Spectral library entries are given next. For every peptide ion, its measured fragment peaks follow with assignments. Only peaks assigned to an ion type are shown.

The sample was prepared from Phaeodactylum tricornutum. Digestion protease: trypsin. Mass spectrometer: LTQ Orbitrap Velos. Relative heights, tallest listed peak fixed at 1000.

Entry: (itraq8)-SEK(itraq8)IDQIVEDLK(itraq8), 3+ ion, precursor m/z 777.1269
(305.210,192) "intact tag"
(392.244,58) "b1"
(451.315,440) "y1"
(477.294,204) "b3^2"
(521.284,56) "b2"
(533.835,151) "b4^2"
(564.399,446) "y2"
(591.349,1000) "b5^2"
(655.379,738) "b6^2"
(679.426,209) "y3"
(711.920,607) "b7^2"
(761.454,310) "b8^2"
(771.121,194) "parent-H2O^3"
(771.453,299) "parent-NH3^3"
(808.468,429) "y4"
(825.978,148) "b9^2"
(883.490,560) "b10^2"
(907.537,381) "y5"
(940.030,93) "b11^2"
(1020.618,80) "y6"
(1131.648,64) "y7-NH3"
(1148.682,229) "y7"
(1263.698,102) "y8"
How sure: 99%